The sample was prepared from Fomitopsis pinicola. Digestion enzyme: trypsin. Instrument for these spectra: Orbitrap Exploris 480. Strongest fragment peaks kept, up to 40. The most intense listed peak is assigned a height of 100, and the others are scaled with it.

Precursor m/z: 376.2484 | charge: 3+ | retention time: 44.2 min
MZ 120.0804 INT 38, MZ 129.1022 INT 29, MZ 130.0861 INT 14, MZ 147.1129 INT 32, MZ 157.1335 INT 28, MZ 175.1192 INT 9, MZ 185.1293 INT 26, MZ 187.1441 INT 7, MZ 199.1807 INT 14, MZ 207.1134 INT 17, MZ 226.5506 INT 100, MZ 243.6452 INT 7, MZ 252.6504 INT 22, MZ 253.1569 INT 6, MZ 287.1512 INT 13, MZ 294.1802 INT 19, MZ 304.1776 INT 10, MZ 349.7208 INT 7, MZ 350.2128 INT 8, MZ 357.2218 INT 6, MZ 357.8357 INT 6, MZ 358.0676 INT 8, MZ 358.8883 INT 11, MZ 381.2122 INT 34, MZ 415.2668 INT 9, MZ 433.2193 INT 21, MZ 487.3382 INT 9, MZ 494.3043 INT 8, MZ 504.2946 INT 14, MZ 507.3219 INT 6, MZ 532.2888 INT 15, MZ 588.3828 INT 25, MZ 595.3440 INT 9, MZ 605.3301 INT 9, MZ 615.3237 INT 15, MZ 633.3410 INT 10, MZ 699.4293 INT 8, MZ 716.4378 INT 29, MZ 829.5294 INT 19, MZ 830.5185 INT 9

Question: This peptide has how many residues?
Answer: A total of 10 residues.

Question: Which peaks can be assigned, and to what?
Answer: y1 = 175.12, y4 = 487.34, y5 = 588.38, y6 = 716.44, y7 = 829.53, y7++ = 415.27, y9++ = 507.32, b2 = 185.13, y6-H2O++ = 349.72, y6-NH3++ = 350.21, a2 = 157.13

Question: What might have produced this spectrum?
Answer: IALLQTALKR [very high, 99%]
Likely also present: FREVTLSFK [z=3] - y1 = 147.11, y2 = 294.18, b2 = 304.18, y3 = 381.21, b3 = 433.22, b4 = 532.29, y5 = 595.34, b5 = 633.34